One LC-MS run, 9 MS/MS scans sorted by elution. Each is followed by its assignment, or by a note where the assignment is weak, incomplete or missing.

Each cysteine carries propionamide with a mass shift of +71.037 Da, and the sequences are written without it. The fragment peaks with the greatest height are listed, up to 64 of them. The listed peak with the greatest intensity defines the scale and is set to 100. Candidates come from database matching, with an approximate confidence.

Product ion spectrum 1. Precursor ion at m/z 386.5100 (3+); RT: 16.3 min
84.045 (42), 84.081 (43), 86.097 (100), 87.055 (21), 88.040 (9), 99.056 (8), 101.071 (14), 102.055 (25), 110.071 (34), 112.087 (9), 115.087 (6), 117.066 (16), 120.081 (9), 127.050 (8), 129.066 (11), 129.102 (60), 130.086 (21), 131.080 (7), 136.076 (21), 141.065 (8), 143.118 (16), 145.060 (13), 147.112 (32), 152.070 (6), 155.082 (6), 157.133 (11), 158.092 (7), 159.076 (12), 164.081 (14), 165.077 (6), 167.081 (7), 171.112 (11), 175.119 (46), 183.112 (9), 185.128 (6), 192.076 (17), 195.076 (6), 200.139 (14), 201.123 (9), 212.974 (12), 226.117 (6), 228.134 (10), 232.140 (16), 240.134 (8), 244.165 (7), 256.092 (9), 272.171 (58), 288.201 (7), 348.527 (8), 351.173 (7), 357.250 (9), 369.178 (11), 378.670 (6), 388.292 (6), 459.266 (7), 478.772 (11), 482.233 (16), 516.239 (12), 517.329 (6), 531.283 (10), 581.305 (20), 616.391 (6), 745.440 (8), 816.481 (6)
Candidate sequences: not identified

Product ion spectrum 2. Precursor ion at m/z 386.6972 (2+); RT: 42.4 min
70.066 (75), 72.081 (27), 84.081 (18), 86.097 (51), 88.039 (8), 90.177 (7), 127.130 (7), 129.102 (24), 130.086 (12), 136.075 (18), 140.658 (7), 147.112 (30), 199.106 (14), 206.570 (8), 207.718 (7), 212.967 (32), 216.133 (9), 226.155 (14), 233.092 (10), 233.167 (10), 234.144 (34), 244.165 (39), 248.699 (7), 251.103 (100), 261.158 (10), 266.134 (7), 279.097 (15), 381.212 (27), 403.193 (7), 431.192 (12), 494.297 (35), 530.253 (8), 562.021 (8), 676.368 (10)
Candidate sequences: no reliable match

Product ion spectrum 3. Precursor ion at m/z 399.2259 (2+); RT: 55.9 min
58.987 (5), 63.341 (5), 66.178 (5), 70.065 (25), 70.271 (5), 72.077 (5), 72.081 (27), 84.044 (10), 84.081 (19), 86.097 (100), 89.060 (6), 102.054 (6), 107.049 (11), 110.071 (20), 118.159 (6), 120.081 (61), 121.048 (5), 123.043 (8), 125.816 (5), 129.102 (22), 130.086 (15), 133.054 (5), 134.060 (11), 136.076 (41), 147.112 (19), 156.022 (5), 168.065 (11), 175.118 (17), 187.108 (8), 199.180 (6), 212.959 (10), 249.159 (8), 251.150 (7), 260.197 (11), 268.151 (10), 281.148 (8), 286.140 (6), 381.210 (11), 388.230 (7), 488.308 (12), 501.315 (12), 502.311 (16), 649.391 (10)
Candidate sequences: unknown

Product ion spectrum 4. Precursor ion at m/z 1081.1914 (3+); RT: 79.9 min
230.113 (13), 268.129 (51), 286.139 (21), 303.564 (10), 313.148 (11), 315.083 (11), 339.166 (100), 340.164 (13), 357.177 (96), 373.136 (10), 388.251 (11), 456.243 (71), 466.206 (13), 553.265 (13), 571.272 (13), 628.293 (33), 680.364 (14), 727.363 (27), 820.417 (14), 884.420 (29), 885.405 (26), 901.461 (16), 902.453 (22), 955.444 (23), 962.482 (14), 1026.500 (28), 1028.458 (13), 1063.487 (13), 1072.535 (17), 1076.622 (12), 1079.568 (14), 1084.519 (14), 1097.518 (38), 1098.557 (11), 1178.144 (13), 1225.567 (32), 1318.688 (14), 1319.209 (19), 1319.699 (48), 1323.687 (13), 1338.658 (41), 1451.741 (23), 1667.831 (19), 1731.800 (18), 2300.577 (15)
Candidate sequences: unassigned

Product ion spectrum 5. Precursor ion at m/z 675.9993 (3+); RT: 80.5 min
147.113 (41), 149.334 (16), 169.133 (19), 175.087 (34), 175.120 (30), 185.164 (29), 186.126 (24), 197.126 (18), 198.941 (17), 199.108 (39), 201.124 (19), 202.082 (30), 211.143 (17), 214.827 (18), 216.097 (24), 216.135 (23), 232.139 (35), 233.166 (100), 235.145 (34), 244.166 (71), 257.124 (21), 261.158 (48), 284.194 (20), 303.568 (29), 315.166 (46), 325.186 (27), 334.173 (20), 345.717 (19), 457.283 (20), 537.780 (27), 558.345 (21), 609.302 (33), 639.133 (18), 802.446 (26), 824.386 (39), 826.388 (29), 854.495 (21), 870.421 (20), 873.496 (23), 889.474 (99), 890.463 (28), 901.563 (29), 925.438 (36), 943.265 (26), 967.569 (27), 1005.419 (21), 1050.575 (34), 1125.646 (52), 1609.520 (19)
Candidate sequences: unidentified

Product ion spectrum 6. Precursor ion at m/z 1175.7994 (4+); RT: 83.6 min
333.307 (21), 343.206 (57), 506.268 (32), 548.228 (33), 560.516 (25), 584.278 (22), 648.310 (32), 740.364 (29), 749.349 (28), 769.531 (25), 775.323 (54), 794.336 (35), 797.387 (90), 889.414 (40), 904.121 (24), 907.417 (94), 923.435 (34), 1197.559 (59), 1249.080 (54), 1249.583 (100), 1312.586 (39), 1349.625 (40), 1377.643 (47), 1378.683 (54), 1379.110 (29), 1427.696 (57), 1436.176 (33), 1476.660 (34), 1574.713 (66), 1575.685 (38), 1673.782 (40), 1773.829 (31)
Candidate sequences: unassigned

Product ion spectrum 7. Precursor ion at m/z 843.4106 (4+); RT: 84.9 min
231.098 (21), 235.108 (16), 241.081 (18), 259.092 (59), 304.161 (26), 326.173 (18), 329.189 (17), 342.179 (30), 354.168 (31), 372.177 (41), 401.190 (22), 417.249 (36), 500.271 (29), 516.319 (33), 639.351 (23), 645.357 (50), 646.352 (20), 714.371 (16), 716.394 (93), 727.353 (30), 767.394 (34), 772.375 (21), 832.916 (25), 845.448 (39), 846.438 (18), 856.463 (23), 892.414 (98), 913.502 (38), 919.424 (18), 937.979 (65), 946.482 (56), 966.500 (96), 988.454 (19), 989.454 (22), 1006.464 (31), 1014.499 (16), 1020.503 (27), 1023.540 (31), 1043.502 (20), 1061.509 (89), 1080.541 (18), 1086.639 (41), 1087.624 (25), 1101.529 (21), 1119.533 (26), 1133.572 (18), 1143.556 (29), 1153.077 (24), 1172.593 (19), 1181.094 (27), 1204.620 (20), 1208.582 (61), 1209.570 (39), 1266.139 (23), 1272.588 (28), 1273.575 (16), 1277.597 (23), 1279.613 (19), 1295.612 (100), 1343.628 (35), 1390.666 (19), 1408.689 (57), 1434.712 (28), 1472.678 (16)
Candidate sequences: unknown
Several fragments fit a peptide of similar m/z: EEIFGPVM[Oxidation]SILSFDTEAEVLER [z=3] - 259.092 [b2]; 304.161 [y2]; 372.177 [b3]; 417.249 [y3]; 645.357 [y5]; 716.394 [y6]; 919.424 [b8]; 946.482 [y8]; 1061.509 [y9]; 1119.533 [b10]; 1208.582 [y10]; 1295.612 [y11]; 1408.689 [y12]

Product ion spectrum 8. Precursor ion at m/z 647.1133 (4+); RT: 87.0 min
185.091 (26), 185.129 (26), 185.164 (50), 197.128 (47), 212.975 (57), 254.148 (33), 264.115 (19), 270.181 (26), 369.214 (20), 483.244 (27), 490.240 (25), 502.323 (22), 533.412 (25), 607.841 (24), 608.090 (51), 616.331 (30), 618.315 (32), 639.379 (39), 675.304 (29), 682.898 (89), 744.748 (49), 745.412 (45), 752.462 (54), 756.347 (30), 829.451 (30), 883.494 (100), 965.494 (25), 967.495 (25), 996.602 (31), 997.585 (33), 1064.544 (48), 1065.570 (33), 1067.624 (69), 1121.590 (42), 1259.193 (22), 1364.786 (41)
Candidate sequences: unidentified
Several fragments fit a peptide of similar m/z: VGPVLSVSHGMGVPSIAIMLHELIK [z=4] - 254.148 [b3]; 502.323 [y4]; 639.379 [y5]; 752.462 [y6]; 1067.624 [y9]

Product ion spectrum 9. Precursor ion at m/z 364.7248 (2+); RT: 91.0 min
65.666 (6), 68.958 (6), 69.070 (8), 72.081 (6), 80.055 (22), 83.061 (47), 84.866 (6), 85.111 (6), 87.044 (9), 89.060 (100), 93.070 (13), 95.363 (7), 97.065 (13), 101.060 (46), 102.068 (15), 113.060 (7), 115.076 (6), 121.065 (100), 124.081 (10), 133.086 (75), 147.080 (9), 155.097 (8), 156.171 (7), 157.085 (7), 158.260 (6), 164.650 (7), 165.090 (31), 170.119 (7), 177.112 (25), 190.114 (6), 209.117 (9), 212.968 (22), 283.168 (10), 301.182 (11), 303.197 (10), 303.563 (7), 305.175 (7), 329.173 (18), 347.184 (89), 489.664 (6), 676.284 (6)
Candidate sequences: no reliable match

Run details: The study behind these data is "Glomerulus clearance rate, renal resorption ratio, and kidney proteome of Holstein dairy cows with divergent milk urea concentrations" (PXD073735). The origin of the sample is Bos taurus. The sample: strain: German Holstein; material: kidney cortex and medulla; medium: total mixed ration, 15% crude protein. Proteins were digested with trypsin. Instrument used: Q Exactive HF.